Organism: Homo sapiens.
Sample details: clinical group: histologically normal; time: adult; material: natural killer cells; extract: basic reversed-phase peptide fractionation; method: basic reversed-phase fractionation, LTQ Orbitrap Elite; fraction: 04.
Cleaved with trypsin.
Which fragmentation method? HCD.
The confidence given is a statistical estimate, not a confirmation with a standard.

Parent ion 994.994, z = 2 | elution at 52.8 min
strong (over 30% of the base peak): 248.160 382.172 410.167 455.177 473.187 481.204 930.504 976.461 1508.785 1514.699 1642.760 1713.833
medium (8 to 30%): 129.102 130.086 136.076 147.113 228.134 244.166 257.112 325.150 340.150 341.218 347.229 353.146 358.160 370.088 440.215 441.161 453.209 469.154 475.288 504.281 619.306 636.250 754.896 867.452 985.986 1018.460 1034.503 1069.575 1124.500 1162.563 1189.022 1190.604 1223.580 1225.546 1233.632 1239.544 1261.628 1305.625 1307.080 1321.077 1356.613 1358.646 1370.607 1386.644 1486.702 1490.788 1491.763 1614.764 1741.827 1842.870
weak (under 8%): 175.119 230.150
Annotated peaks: 147.113 [y1], 248.160 [y2], 347.229 [y3], 475.288 [y4], 1069.575 [y8], 1508.785 [y12], 754.896 [y12++], 867.452 [y15++], 353.146 [b4], 410.167 [b5], 481.204 [b6], 1223.580 [b12], 1386.644 [b13], 1514.699 [b14], 1642.760 [b15], 1741.827 [b16], 1842.870 [b17], 129.102 [y1-H2O], 130.086 [y1-NH3], 230.150 [y2-H2O], 1491.763 [y12-NH3], 325.150 [a4], 382.172 [a5], 453.209 [a6], 1358.646 [a13], 1486.702 [a14], 1614.764 [a15], 1713.833 [a16], 985.986 [parent-H2O++], 228.134 [NL internal], 440.215 [PNLD internal], 136.076 [Y immonium]
Best hit: (-17.03)-QSGPGAPNLDRFYQQVTK, almost certain
Calculated mass: 1987.9752 Da | From protein: Protein transport protein Sec16A (SEC16A, O15027) | Observed mass: 1987.973 Da | Residues the ladder does not order: Q1-G3, P7-D10, R11-F12